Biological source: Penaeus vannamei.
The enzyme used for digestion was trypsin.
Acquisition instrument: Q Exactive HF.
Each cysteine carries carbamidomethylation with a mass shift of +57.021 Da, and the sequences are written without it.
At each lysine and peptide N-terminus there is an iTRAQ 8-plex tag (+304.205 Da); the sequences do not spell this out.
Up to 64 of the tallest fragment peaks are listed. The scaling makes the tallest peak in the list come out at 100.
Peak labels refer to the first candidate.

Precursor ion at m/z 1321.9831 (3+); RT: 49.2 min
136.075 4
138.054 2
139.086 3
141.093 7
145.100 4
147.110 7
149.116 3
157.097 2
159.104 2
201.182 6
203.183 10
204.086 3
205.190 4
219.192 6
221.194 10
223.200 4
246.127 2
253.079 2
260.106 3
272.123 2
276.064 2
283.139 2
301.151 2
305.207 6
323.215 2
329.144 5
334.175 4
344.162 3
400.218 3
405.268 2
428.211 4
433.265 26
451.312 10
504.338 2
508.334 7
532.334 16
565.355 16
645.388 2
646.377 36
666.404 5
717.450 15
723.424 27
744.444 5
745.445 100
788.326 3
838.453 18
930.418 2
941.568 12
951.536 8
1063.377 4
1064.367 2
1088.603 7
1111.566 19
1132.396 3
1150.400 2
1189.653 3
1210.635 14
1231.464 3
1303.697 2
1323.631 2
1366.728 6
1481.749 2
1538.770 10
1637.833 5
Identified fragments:
y1 +K: 451.312
y2 +G: 508.334
y3 +G: 565.355
y4 +T: 666.404
y5 +G: 723.424
y6 +D: 838.453
y7 +I: 951.536
y8 +C: 1111.566
y9 +V: 1210.635
y11 +GV: 1366.728
y12 +D: 1481.749
y13 +G: 1538.770
y14 +V: 1637.833
b1 +Q: 433.265
b2 +V: 532.334
b3 +N: 646.377
b4 +V: 745.445
b6 +PV: 941.568
b7 +M(ox): 1088.603
b8 +T: 1189.653
b9 +N: 1303.697
a1: 405.268
a2: 504.338
a4: 717.450
int(VG): 157.097
int(VC): 260.106
int(VGD): 272.123
int(DC): 276.064
int(VGDG): 329.144
int(YGI): 334.175
int(PVM(ox)): 344.162
imm(Y): 136.075
Call: QVNVPVM(ox)TNNDCDSVYGIVGDGVVCIDGTGGK
Chance of being right: 0.99
Also possible: -
Modified residues: oxidation on M7 | Elemental formula: C152[13C]14H271N45[15N]2O58S3 | Calculated monoisotopic mass: 3962.9274 Da | Protein: chymotrypsin (chymotrypsin A, O18487) | Order not fixed by the main ion series: P5-V6, N10-I18, G22-V23